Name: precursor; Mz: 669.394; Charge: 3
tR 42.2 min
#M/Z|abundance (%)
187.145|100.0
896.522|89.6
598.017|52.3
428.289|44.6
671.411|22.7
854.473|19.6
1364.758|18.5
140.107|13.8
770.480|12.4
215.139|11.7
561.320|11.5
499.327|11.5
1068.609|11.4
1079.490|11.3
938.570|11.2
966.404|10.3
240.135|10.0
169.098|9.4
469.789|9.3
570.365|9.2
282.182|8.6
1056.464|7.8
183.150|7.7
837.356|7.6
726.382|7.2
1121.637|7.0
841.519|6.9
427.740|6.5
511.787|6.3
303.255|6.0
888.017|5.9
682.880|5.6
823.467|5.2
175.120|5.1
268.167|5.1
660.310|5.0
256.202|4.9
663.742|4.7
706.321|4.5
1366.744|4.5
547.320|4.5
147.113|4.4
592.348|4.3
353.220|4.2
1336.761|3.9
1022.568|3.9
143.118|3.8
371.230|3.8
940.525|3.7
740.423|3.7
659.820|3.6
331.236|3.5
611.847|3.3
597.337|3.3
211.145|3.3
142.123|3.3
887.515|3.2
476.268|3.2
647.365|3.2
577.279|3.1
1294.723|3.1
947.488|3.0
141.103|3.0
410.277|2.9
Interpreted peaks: y1 +K at 147.113, y2 +K[Propionyl] at 331.236, y3 +P at 428.289, y4 +A at 499.327, y5 +A at 570.365, y6 +T at 671.411, y7 +V at 770.480, y8 +A at 841.519, y9 +P at 938.570, y9²⁺ at 469.789, y16²⁺ at 896.522, y16³⁺ at 598.017, b2 +TI at 215.139, b9 at 1068.609, y3-H2O at 410.277, y16-H2O²⁺ at 887.515, y16-NH3²⁺ at 888.017, a2 at 187.145, internal PA-CO at 141.103, internal PA at 169.098, internal IP-CO at 183.150, internal IP at 211.145, internal AAP at 240.135, internal PAV at 268.167, internal PK[Propionyl] at 282.182, internal APK[Propionyl] at 353.220, internal PITRE at 597.337, internal PITREE at 726.382
Interpretation: TIPITREEKPAVTAAPK[Propionyl]K 90%
Elemental formula: C90H156N24O27; Bonds covered: 10 of 17; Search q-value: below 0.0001; Protein match: Alpha-crystallin B chain (CRYAB, P02511); Residues: 158-175; Neutral mass: 2005.160 Da; Stretches of unproven order: T1-I2, P3-K9

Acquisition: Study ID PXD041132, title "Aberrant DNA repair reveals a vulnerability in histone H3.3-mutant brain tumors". The biological material was derived from Homo sapiens. Sample details: strain: U2OS; material: cells (histone gel bands from total extract). The proteins had been digested by trypsin. The spectra come from Q Exactive HF, and fragmentation was by HCD.